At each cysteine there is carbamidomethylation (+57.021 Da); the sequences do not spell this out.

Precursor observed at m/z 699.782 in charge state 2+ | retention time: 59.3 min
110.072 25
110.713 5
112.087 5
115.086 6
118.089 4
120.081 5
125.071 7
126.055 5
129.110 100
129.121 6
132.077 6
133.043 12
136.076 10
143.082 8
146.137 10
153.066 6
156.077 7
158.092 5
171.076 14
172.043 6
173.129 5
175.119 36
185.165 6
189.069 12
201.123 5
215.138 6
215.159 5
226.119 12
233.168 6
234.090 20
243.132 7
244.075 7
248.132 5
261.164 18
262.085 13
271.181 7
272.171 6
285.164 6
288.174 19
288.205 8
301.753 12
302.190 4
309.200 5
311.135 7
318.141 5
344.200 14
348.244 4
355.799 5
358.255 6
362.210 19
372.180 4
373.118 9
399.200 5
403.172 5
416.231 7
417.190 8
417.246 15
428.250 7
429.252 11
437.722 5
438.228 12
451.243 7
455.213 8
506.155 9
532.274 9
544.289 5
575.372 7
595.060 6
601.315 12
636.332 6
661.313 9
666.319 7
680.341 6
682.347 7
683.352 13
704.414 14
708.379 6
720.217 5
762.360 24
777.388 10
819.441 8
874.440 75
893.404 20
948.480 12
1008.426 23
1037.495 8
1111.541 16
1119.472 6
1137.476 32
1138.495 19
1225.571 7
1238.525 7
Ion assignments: y1 at 175.119 | y2 at 288.205 | y3 at 417.246 | y4 at 532.274 | y5 at 661.313 | y6 at 762.360 | y7 at 893.404 | y8 at 1008.426 | y9 at 1137.476 | y10 at 1238.525 | b2 at 262.085 | b4 at 506.155 | y1-NH3 at 158.092 | y2-NH3 at 271.181 | y9-H2O at 1119.472 | b2-H2O at 244.075 | b3-H2O at 373.118 | a1 at 133.043 | a2 at 234.090 | immonium R-NH3 at 112.087
Suggested sequence: CTEDMTEDELR
ID confidence: 99%
Theoretical neutral mass: 1397.5439 Da | Matched intensity: 27% | Cleavages seen: 10 of 10 | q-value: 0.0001 | Source protein: TAR DNA-binding protein 43 (TARDBP, Q13148) | Taxon: Homo sapiens | Measured neutral mass: 1397.549 Da

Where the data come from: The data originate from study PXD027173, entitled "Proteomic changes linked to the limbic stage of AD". The biological source of the sample is Homo sapiens. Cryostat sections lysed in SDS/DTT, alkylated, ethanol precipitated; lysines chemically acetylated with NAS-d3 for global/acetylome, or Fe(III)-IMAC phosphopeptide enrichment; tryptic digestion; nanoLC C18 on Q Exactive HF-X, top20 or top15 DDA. Conditions of this sample: material: brain tissue, entorhinal cortex; clinical group: Alzheimer's disease (Braak stage III-IV); extract: NAS-d3 chemical acetylation, unenriched peptides (global proteome and acetylome). The digesting enzyme was trypsin. Dissociation method: HCD.